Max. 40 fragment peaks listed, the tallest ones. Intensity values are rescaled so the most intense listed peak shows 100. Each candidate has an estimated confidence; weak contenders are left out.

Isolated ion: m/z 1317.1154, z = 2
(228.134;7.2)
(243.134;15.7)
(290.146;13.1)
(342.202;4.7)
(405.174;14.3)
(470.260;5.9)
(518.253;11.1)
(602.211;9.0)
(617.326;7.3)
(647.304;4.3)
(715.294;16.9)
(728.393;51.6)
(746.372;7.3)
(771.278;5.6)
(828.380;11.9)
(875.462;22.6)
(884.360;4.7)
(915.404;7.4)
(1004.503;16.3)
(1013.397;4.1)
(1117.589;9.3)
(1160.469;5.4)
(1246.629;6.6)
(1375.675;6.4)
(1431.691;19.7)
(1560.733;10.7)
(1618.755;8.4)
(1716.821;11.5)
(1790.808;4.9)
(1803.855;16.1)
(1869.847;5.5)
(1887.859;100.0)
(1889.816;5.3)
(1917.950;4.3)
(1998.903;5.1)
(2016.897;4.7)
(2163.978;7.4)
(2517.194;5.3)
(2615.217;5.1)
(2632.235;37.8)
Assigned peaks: 228.134 [int VQ], 243.134 [b2], 290.146 [y2], 342.202 [b3], 405.174 [y3], 470.260 [b4], 518.253 [y4], 617.326 [b5], 728.393 [y6], 746.372 [b6], 875.462 [y7], 1004.503 [y8], 1117.589 [y9], 1246.629 [y10], 1375.675 [y11], 1618.755 [y13], 1790.808 [y15], 1869.847 [y16-H2O], 1887.859 [y16], 1998.903 [y17-H2O], 2016.897 [y17], 2163.978 [y18]
Proposed sequence: LEVQFEPGDNEEEIEFPIIDDR (prob. 99%)
Precursor error: -0.7 ppm; Share of listed intensity explained: 64%; Bond coverage: 16 of 21; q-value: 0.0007; Source protein: Calx-beta domain-containing protein (NEMVEDRAFT_v1g224485, A7TAF6); Residues: 79-100; Organism: Nematostella vectensis; Measured neutral mass: 2632.216 Da

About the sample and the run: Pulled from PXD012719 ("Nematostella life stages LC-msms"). The origin of the sample is Nematostella vectensis. Digest: trypsin. Data acquired on Q Exactive. Fragments with a clear isotope pattern were recalculated as singly charged ions.